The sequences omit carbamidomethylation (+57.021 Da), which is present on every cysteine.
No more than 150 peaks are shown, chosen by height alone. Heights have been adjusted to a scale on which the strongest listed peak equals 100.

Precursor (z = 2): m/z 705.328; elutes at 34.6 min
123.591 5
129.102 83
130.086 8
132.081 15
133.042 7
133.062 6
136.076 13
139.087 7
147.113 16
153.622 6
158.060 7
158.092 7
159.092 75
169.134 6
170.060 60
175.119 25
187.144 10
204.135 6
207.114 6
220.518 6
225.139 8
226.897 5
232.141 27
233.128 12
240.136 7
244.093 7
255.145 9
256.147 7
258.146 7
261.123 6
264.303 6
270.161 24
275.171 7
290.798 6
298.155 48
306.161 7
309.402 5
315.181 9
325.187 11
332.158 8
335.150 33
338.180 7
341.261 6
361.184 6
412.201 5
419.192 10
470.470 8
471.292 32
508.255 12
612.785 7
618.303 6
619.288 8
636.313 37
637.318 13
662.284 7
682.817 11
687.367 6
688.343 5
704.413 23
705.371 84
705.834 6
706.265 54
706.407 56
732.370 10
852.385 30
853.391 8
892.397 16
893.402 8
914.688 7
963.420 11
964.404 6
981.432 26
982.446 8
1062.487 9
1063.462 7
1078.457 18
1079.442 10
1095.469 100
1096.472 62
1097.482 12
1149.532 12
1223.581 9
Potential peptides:
* WKNETDQFEGR: 0.99
PTMs: none
Chemical formula: C61H88N18O21
Matched intensity: 40%
Bond coverage: 9 of 10
Stretches of unproven order: T5-D6
Peak labels: 158.092 [y1-17]; 159.092 [imm W]; 175.119 [y1]; 232.141 [y2]; 244.093 [int. NE]; 298.155 [b2-17]; 315.181 [b2]; 361.184 [y3]; 412.201 [b3-17]; 508.255 [y4]; 618.303 [y5-18]; 619.288 [y5-17]; 636.313 [y5]; 637.318 [y5 13C]; 852.385 [y7]; 853.391 [y7 13C]; 963.420 [y8-18]; 964.404 [y8-17]; 981.432 [y8]; 1078.457 [y9-17]; 1095.469 [y9]; 1096.472 [y9 13C]; 1097.482 [y9 13C2]; 1223.581 [y10]

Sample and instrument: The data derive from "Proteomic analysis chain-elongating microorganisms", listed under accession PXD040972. Experimental condition: organism: Clostridium kluyveri-dominated enrichment culture; material: cell pellet; medium: mineral medium. The peptides result from digestion with trypsin. The spectra come from Q Exactive, and fragmentation was by HCD.